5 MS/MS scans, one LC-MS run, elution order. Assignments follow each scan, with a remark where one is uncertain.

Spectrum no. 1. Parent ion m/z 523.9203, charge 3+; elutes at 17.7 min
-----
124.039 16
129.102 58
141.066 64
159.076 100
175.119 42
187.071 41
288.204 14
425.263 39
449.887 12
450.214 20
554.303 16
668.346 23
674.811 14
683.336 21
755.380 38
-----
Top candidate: GEQDKQQSNEHLR picked at isotope +1
Assignment confidence: 99%
Stretches of unproven order: G1-E2, Q3-Q7
Peak assignments: a2 (159.076), y1 (175.119), b2 (187.071), y2 (288.204), y3 (425.263), y4 (554.303), y5 (668.346), y11-NH3^2 (683.336), y6 (755.380)

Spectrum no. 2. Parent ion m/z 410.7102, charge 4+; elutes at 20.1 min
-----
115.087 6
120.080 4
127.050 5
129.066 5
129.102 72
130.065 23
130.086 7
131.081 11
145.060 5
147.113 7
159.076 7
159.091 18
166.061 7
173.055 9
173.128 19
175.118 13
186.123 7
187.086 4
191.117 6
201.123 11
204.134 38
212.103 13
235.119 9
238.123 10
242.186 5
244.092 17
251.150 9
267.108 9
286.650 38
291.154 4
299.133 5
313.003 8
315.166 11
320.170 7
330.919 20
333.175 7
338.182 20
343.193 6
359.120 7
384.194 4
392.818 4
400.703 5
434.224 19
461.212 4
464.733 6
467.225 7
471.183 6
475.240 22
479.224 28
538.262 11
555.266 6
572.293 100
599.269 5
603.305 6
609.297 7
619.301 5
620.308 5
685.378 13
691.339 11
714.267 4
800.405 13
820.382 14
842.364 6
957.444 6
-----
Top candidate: LKPNSGN[Deamidated]GADLPHYR
Assignment confidence: 75%
Other candidates: LKPN[Deamidated]SGNGADLPHYR - 15%
Peak assignments (top candidate): y1 (175.118), y3^2 (238.123), b2 (242.186), int. N[Deamidated]GA (244.092), y4^2 (286.650), y7^3 (291.154), int. PNS (299.133), y2-H2O (320.170), y2 (338.182), y5^2 (343.193), int. N[Deamidated]GAD (359.120), y6^2 (400.703), y8^2 (464.733), int. PNSGN[Deamidated] (471.183), y3 (475.240), y4-NH3 (555.266), y4 (572.293), y5 (685.378), y6 (800.405)

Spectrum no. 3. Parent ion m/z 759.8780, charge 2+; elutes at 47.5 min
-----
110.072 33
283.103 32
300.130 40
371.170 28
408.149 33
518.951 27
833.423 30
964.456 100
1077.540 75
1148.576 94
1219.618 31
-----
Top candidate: GNQAAIMELDDTLK
Assignment confidence: 90%
Termini: one end was not made by the enzyme
Stretches of unproven order: G1-Q3, E8-K14
Peak assignments: b3-NH3 (283.103), b3 (300.130), b4 (371.170), y7 (833.423), y8 (964.456), y9 (1077.540), y10 (1148.576), y11 (1219.618)

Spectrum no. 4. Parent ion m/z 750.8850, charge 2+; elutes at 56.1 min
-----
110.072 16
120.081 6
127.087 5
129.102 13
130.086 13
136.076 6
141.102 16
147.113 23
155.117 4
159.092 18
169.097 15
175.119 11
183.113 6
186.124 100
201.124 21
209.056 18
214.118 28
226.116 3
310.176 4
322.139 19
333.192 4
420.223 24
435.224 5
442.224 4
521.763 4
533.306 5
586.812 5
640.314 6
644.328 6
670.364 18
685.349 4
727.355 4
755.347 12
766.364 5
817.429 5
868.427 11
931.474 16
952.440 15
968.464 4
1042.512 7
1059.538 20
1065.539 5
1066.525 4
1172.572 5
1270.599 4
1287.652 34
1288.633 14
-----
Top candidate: NVN[Deamidated]IQNFHISWK
Assignment confidence: 99%
Stretches of unproven order: N1-V2
Peak assignments: Imm-H (110.072), Imm-F (120.081), y1-H2O (129.102), y1-NH3 (130.086), y1 (147.113), Imm-W (159.092), int. IS-H2O (183.113), a2 (186.124), int. IS (201.124), b2 (214.118), y2 (333.192), y3 (420.223), b4 (442.224), y8-NH3^2 (521.763), y4 (533.306), y9^2 (586.812), y10^2 (644.328), y5 (670.364), y11-NH3^2 (685.349), y6 (817.429), y7 (931.474), b8 (968.464), y8-NH3 (1042.512), y8 (1059.538), y10-NH3 (1270.599), y10 (1287.652)

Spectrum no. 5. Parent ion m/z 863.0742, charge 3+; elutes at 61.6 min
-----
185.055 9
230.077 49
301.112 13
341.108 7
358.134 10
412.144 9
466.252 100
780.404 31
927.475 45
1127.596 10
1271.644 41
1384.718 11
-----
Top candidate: DNAGAEGAN[Deamidated]SSDLLGSSLFSNIPGHR
Assignment confidence: 65%
Other candidates: DNAGAEGANSSDLLGSSLFSNIPGHR picked at isotope +1 - 20%
Protein: Ubiquitin-like modifier-activating enzyme ATG7 (LOC108704011, A0A8J1MYJ6)
Organism: Xenopus laevis
Peak assignments (top candidate): b2 (230.077), b3 (301.112), b4-NH3 (341.108), b4 (358.134), b5-NH3 (412.144), y4 (466.252), y7 (780.404), y8 (927.475), y10 (1127.596), y12 (1271.644), y13 (1384.718)

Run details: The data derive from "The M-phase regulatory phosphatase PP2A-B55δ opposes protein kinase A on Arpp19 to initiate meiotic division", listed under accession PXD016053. This sample is of Xenopus laevis origin. Digestion of the proteins employed trypsin. Instrument = Q Exactive Plus.